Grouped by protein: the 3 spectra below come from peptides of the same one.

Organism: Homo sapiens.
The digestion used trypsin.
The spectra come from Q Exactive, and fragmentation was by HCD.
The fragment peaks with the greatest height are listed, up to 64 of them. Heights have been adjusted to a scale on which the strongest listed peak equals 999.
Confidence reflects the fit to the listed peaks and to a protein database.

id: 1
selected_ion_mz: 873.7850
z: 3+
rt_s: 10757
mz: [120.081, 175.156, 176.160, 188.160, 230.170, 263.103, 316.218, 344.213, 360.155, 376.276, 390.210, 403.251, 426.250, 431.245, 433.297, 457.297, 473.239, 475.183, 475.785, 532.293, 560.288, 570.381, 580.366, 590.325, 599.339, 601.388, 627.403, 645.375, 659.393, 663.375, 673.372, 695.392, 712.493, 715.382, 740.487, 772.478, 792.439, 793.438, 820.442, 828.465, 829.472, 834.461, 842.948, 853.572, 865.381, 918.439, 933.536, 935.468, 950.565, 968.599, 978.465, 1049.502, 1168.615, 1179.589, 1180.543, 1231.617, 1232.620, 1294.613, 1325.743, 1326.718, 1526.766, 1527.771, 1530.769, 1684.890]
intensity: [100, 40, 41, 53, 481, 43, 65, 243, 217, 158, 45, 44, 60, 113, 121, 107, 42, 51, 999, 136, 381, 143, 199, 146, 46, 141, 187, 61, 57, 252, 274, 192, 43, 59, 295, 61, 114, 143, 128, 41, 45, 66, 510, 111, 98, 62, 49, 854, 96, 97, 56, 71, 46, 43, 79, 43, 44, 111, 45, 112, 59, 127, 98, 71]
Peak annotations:
imm F 120.08
whole tag 230.17
int(FD) 263.10
a1 316.22
b1 344.21
int(FDP) 360.16
y1 376.28
a2 403.25
y5^2+ 426.25
b2 431.25
y2 433.30
int(LFDP) 473.24
int(DPFD) 475.18
y6^2+ 475.79
a3 532.29
b3 560.29
y3 580.37
a4 645.38
y9^2+ 663.38
b4 673.37
y4 695.39
b5 820.44
y5-NH3 834.46
y12^2+ 842.95
b6-NH3 918.44
y6-NH3 933.54
b6 935.47
y6 950.57
b8 1179.59
b9 1294.61
y9 1325.74
y12 1684.89
Top hit: [TMT6plex]-NSELFDPFDLFDVRDFGK[TMT6plex] - very high

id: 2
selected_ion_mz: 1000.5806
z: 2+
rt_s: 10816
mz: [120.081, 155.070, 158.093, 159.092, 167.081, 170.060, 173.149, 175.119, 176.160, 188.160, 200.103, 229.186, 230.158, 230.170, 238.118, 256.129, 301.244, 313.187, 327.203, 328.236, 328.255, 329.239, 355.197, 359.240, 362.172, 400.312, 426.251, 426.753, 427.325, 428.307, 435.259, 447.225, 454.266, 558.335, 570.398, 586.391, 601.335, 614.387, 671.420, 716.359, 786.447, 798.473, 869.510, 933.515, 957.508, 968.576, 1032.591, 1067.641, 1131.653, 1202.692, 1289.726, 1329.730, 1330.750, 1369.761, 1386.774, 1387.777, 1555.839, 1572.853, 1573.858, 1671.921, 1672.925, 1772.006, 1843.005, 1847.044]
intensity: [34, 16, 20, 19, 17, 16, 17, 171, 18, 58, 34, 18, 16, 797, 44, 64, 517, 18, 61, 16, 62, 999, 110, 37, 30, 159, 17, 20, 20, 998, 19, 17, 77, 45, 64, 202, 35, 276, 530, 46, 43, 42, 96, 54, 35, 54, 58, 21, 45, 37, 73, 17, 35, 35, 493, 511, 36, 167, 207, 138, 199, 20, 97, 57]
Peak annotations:
imm F 120.08
y1-NH3 158.09
imm W 159.09
y1 175.12
int(AQ) 200.10
whole tag 230.17
int(PSA-H2O) 238.12
int(PSA) 256.13
a1 301.24
int(LAQ) 313.19
b1 329.24
int(PSAV) 355.20
y3 359.24
int(VFD) 362.17
a2 400.31
b2 428.31
int(FDLA) 447.23
int(PSAVV) 454.27
y5 558.34
a3 586.39
int(PSAVVF) 601.34
b3 614.39
y6 671.42
y7 786.45
b5 798.47
b6 869.51
y8 933.52
b7 968.58
y9 1032.59
b8 1067.64
y10 1131.65
y11 1202.69
y12 1289.73
b10 1329.73
y13 1386.77
y13 M+1 1387.78
y14-NH3 1555.84
y14 1572.85
y14 M+1 1573.86
y15 1671.92
y15 M+1 1672.93
Top hit: [TMT6plex]-VVWPSAVVFDLAQALR - very high

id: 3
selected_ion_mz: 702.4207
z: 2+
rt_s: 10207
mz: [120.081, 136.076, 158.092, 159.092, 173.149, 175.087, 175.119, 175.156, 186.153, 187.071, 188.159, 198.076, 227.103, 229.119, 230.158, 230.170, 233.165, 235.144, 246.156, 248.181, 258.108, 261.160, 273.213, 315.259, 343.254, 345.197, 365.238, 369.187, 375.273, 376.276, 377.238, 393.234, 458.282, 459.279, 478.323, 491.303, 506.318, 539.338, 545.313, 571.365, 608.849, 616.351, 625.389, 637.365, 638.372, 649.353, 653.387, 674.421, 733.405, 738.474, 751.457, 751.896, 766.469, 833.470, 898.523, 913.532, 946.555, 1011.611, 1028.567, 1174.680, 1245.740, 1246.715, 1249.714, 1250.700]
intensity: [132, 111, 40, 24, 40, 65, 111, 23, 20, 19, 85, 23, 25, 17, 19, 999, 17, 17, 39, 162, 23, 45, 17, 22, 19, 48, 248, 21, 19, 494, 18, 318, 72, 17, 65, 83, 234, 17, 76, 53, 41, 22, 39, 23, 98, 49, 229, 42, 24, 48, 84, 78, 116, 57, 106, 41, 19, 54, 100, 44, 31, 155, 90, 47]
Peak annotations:
imm F 120.08
imm Y 136.08
whole tag 230.17
int(LF-CO) 233.17
int(LF) 261.16
a1 365.24
y1 376.28
b1 393.23
a2 478.32
y2 491.30
b2 506.32
a3 625.39
y3 638.37
b3 653.39
a4 738.47
y4 751.46
b4 766.47
y5 898.52
b5 913.53
y6 1011.61
b6 1028.57
Top hit: [TMT6plex]-YLFLFDK[TMT6plex] - very high

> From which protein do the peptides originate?
Guanine nucleotide exchange factor VAV2 (VAV2, P52735).

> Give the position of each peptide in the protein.
VVWPSAVVFDLAQALR (23-38), NSELFDPFDLFDVRDFGK (90-107), YLFLFDK (426-432).

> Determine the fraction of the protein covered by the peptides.
41 of the 878 residues, or 5%.